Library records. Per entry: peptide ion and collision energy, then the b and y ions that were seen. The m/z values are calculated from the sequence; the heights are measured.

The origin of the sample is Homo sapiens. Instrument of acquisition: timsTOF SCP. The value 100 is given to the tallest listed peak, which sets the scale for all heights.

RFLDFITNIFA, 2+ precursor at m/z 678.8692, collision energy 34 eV
mz=1120.615 i=86 id=b9
mz=1007.531 i=74 id=b8
mz=893.488 i=84 id=b7
mz=792.440 i=47 id=b6
mz=679.356 i=100 id=b5
mz=532.288 i=89 id=b4

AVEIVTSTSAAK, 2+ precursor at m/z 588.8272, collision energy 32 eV
mz=877.499 i=40 id=y9
mz=764.415 i=39 id=y8
mz=665.346 i=100 id=y7
mz=613.356 i=38 id=b6
mz=564.299 i=38 id=y6
mz=512.308 i=39 id=b5
mz=477.267 i=57 id=y5
mz=413.239 i=24 id=b4
mz=300.155 i=56 id=b3

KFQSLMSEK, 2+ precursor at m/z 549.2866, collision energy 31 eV
mz=969.471 i=55 id=y8
mz=822.418 i=55 id=b7
mz=822.403 i=58 id=y7
mz=607.312 i=45 id=y5
mz=604.345 i=58 id=b5
mz=404.229 i=90 id=b3
mz=363.187 i=96 id=y3
mz=276.171 i=39 id=b2
mz=276.155 i=100 id=y2

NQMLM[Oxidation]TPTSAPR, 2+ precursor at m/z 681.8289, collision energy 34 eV
mz=1120.549 i=6 id=y10
mz=989.508 i=33 id=y9
mz=933.417 i=25 id=b8
mz=876.424 i=100 id=y8
mz=735.316 i=23 id=b6
mz=729.389 i=47 id=y7
mz=634.269 i=19 id=b5
mz=628.341 i=52 id=y6
mz=487.233 i=34 id=b4
mz=374.149 i=47 id=b3
mz=343.209 i=58 id=y3
mz=272.172 i=58 id=y2
mz=243.109 i=45 id=b2

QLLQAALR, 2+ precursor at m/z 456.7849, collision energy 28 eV
mz=671.420 i=41 id=y6
mz=625.367 i=54 id=b6
mz=558.336 i=76 id=y5
mz=430.277 i=100 id=y4
mz=359.240 i=62 id=y3

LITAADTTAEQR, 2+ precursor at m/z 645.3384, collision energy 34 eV
mz=1176.585 i=30 id=y11
mz=1063.501 i=44 id=y10
mz=962.454 i=71 id=y9
mz=891.417 i=74 id=y8
mz=820.380 i=100 id=y7
mz=705.353 i=43 id=y6
mz=604.305 i=40 id=y5
mz=585.324 i=20 id=b6
mz=503.257 i=37 id=y4
mz=470.297 i=37 id=b5
mz=432.220 i=33 id=y3
mz=399.260 i=23 id=b4
mz=328.223 i=39 id=b3
mz=303.178 i=47 id=y2

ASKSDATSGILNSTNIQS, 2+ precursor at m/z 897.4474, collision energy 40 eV
mz=1031.537 i=38 id=b11
mz=918.453 i=95 id=b10
mz=876.442 i=55 id=y8
mz=763.358 i=63 id=y7
mz=748.347 i=47 id=b8
mz=661.315 i=23 id=b7
mz=649.315 i=48 id=y6
mz=562.283 i=48 id=y5
mz=560.267 i=72 id=b6
mz=489.230 i=81 id=b5
mz=347.193 i=100 id=y3

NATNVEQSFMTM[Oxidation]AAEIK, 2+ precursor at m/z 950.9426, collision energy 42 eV
mz=1500.707 i=23 id=y13
mz=1144.538 i=61 id=y10
mz=991.448 i=6 id=b9
mz=779.397 i=53 id=y7
mz=678.349 i=100 id=y6
mz=629.289 i=46 id=b6
mz=531.314 i=74 id=y5
mz=500.246 i=56 id=b5
mz=460.277 i=57 id=y4
mz=389.239 i=61 id=y3

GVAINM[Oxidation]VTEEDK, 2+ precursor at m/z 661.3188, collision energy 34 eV
mz=1165.541 i=19 id=y10
mz=1094.503 i=5 id=y9
mz=981.419 i=40 id=y8
mz=867.376 i=24 id=y7
mz=720.341 i=77 id=y6
mz=701.365 i=43 id=b7
mz=621.273 i=63 id=y5
mz=520.225 i=100 id=y4
mz=391.182 i=14 id=y3
mz=228.134 i=46 id=b3

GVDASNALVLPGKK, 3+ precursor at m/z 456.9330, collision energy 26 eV
mz=939.599 i=24 id=y9
mz=754.519 i=42 id=y7
mz=641.434 i=56 id=y6
mz=615.273 i=11 id=b7
mz=542.366 i=25 id=y5
mz=513.819 i=21 id=y10 2+
mz=470.303 i=78 id=y9 2+
mz=429.282 i=100 id=y4

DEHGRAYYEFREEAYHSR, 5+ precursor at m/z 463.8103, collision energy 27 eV
mz=1424.634 i=4 id=b11
mz=1121.465 i=36 id=b9
mz=992.422 i=68 id=b8
mz=891.396 i=45 id=y7
mz=877.382 i=16 id=b14 2+
mz=860.889 i=4 id=y13 2+
mz=841.863 i=42 id=b13 2+
mz=829.359 i=41 id=b7
mz=762.353 i=46 id=y6
mz=743.839 i=13 id=y11 2+
mz=662.307 i=28 id=y10 2+
mz=633.310 i=26 id=y5
mz=597.786 i=55 id=y9 2+
mz=595.258 i=38 id=b5
mz=562.273 i=40 id=y4
mz=561.236 i=54 id=b9 2+
mz=446.201 i=49 id=y7 2+
mz=415.183 i=53 id=b7 2+
mz=399.210 i=100 id=y3
mz=317.159 i=33 id=y5 2+
mz=298.133 i=72 id=b5 2+
mz=281.640 i=6 id=y4 2+
mz=262.151 i=57 id=y2